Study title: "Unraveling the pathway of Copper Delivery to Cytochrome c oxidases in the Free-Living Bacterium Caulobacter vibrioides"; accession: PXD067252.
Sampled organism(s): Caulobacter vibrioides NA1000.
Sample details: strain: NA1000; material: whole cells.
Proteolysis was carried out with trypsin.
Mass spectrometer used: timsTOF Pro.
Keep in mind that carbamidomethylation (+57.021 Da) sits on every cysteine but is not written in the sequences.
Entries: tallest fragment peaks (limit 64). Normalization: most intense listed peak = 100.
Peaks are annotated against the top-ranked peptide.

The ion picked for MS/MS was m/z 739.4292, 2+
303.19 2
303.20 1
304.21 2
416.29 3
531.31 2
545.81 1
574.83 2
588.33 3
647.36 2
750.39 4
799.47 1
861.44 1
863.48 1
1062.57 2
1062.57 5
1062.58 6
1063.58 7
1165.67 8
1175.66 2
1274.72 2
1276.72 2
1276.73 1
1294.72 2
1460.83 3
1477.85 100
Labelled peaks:
* 303.20 = y3
* 416.29 = y4
* 531.31 = y5
* 1165.67 = y11
* 647.36 = y12++
* 1062.57 = b10
* 1175.66 = b11
* 588.33 = b11++
* 1274.72 = b12
* 574.83 = y11-NH3++
* 1477.85 = parent
Proposed peptide: AIQPNRPVADIVGK
Chance of being right: 90%
Calculated mass: 1476.8413 Da
Precursor error: +1.7 ppm
Matched intensity: 76%
Bond coverage: 6 of 13
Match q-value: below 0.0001
Residues the ladder does not order: A1-I2, P4-A9, G13-K14